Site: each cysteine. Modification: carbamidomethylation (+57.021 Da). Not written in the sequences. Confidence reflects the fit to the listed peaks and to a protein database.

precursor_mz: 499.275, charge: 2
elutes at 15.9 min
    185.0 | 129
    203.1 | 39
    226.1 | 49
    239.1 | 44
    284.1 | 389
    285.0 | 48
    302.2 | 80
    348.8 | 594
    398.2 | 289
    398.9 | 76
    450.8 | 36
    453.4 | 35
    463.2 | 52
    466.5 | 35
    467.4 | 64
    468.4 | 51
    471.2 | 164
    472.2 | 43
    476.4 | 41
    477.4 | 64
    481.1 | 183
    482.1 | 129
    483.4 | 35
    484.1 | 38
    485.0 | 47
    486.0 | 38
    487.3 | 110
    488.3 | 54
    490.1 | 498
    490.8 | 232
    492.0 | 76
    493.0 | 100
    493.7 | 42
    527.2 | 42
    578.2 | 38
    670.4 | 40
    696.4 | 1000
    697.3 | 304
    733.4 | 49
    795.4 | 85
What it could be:
#1 TTVPQPQAR [99%]
Elemental formula: C42H72N14O14
Intensity explained: 67%
Bond coverage: 3 of 8
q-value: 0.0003
Neutral mass: 996.535 Da
Termini: one end was not made by the enzyme
Stretches of unproven order: P4-Q5, P6-R9
Fragment matches: 471.2 y_4 | 696.4 y_6 | 348.8 y_6²⁺ | 795.4 y_7 | 398.2 y_7²⁺ | 203.1 b_2 | 302.2 b_3 | 527.2 b_5 | 185.0 b_2-H2O | 284.1 b_3-H2O | 490.1 p-H2O²⁺ | 472.2 y_4 M+1 | 697.3 y_6 M+1

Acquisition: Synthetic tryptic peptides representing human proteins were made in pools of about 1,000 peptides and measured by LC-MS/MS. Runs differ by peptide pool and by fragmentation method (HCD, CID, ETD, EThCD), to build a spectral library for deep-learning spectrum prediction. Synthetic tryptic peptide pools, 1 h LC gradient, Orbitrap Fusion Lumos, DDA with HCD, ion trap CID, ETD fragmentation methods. The sample: run type: standard; material: synthetic tryptic peptide pool. Fragmentation: CID. Low-resolution MS/MS; allow 0.5 m/z on fragment masses. Material: synthetic peptides.